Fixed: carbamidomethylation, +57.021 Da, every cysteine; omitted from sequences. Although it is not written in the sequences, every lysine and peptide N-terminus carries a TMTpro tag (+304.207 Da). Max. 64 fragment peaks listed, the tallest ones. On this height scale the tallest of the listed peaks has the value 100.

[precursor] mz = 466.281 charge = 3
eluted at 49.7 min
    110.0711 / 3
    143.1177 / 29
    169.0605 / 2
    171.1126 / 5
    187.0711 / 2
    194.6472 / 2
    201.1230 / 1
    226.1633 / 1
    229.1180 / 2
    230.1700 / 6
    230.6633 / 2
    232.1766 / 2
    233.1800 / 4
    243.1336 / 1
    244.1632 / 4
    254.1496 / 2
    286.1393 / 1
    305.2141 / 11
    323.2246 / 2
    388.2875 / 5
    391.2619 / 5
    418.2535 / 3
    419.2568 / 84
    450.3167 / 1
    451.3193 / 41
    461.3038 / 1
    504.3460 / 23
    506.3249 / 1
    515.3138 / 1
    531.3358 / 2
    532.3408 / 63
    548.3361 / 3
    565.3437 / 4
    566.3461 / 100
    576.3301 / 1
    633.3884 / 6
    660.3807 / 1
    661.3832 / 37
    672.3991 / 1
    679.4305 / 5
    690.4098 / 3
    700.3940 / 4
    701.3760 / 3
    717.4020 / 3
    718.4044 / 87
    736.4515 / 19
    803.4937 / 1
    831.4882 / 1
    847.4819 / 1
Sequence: NIEGIDK, probability 99%
Theoretical neutral mass: 1395.8219 Da
Explained intensity: 92%
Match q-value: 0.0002
Measured neutral mass: 1395.821 Da
Order not fixed by the main ion series: none
What each peak is: y1 = 451.3193 | y1++ = 226.1633 | y2 = 566.3461 | y3 = 679.4305 | y4 = 736.4515 | b1 = 419.2568 | b2 = 532.3408 | b3 = 661.3832 | b4 = 718.4044 | b5 = 831.4882 | y2-H2O = 548.3361 | y5-H2O = 847.4819 | b2-NH3 = 515.3138 | b4-H2O = 700.3940 | b4-NH3 = 701.3760 | a1 = 391.2619 | a2 = 504.3460 | a3 = 633.3884 | a4 = 690.4098 | a5 = 803.4937 | int. GI-CO = 143.1177 | int. EG-H2O = 169.0605 | int. GI = 171.1126 | int. EG = 187.0711 | int. ID-CO = 201.1230 | int. ID = 229.1180 | int. IE = 243.1336 | int. GID = 286.1393 | cleaved tag = 305.2141

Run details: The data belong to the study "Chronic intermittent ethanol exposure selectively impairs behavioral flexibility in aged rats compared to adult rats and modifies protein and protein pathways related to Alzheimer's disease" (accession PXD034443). Organism of origin: Rattus norvegicus. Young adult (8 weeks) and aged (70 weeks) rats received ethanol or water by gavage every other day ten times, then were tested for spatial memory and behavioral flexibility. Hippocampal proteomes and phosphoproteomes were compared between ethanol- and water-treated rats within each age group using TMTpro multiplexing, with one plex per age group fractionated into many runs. Experimental condition: material: hippocampus; time: aged (70 weeks old at start); tmt mix: ethanol gavage and water gavage rats; fraction: 23. Proteins were subjected to digestion with trypsin. Instrument for these spectra: Q Exactive HF.